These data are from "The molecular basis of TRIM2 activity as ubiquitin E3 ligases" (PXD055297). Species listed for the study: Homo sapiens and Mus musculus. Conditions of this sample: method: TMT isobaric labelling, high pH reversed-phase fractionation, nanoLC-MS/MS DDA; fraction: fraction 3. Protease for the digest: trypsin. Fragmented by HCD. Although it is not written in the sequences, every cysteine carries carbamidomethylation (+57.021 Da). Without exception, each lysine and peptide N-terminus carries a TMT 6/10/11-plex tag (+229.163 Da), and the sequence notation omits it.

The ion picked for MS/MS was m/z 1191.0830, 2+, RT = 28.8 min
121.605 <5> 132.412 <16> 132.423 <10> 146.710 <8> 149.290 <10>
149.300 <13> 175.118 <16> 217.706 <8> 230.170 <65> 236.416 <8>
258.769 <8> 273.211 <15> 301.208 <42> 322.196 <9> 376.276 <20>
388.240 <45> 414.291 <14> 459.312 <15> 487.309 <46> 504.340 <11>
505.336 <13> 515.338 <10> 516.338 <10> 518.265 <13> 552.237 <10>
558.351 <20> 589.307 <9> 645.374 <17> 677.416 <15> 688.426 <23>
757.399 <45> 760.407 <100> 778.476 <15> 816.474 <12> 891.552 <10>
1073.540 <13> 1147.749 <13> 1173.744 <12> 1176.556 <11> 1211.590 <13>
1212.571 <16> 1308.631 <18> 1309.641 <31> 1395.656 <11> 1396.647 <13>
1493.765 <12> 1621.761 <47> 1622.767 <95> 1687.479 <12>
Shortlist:
1. ASVASDPESPPGGNEPAAASGQR (0.99)
Modifications: only the fixed ones | Cleavages seen: 13 of 22 | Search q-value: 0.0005 | Protein: mRNA cap guanine-N(7) methyltransferase (Rnmt, Q9D0L8) | Organism: Mus musculus | Residues the ladder does not order: P7-E8, P11-E15, P16-A17, A19-Q22
Fragment ions: 760.407 = b6, 230.170 = cleaved tag, 1621.761 = y17, 487.309 = b3, 388.240 = b2, 757.399 = y8, 301.208 = b1, 558.351 = b4, 1308.631 = y14, 645.374 = b5, 175.118 = y1, 273.211 = a1, 459.312 = a3, 1073.540 = b9, 1211.590 = y13, 518.265 = y5, 1395.656 = y15, 589.307 = y6